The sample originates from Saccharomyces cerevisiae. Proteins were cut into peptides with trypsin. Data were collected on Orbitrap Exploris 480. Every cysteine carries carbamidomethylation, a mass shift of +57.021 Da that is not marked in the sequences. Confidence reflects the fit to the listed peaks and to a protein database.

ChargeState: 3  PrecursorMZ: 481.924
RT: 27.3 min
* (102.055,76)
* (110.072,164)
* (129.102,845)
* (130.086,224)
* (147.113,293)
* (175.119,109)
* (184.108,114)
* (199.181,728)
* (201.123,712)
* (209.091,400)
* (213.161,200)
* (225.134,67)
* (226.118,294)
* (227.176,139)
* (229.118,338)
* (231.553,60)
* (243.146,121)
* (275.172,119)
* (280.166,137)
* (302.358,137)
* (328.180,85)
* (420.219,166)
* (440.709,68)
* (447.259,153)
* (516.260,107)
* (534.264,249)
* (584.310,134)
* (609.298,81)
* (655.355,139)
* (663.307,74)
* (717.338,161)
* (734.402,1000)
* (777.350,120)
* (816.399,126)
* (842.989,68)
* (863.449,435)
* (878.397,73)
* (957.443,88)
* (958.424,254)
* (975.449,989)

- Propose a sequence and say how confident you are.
  LLNKPTNENSSAR
Match confidence: 99%
Other contenders: none in contention

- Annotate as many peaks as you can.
  y(9) (975.449) | a(2) (199.181) | y(9)-NH3 (958.424) | y(5) (534.264) | y(4) (420.219) | b(2) (227.176) | y(7) (777.350) | b(5)-NH3++ (275.172) | y(1) (175.119) | y(9)-H2O (957.443) | y(11)++ (609.298) | imm. E (102.055) | y(6) (663.307) | y(8) (878.397)

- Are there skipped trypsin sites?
  Zero.

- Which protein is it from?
  Inhibitory regulator protein BUD2/CLA2 (BUD2, P33314), residues 982 to 994.

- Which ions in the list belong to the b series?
  b2.